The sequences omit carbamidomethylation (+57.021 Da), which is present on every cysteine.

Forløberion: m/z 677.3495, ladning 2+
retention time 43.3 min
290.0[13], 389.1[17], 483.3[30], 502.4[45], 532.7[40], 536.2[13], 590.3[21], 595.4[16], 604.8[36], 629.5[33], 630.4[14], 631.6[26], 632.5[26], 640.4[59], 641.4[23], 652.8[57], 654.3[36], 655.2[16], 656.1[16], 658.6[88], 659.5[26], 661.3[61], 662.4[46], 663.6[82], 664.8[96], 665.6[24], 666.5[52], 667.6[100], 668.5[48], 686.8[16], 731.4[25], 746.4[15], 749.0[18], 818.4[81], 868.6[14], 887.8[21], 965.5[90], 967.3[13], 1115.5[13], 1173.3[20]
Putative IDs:
1. SSDVFSTQHALR[+6.0201] - 99%
Mods: a heavy SILAC label on R12 | Molecular formula: C51[13C]6H90N18O20 | Precursor error: +4.8 ppm | Bond coverage: 6 of 11 | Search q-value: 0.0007
Peak labels: 290.0 [b3], 389.1 [b4], 483.3 [y8++], 502.4 [y4], 532.7 [y9++], 536.2 [b5], 590.3 [y10++], 731.4 [y6], 818.4 [y7], 965.5 [y8]

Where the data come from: Organism(s): Mus musculus. Experimental condition: strain: TtT/GF; material: cultured cells; silac mix: vehicle (light) and SB431542 TGFβ receptor I inhibitor (heavy); fraction: fraction 14. The digest was prepared with trypsin. Mass spectrometer: LTQ Orbitrap. MS2 resolution: low (0.5 m/z tolerance).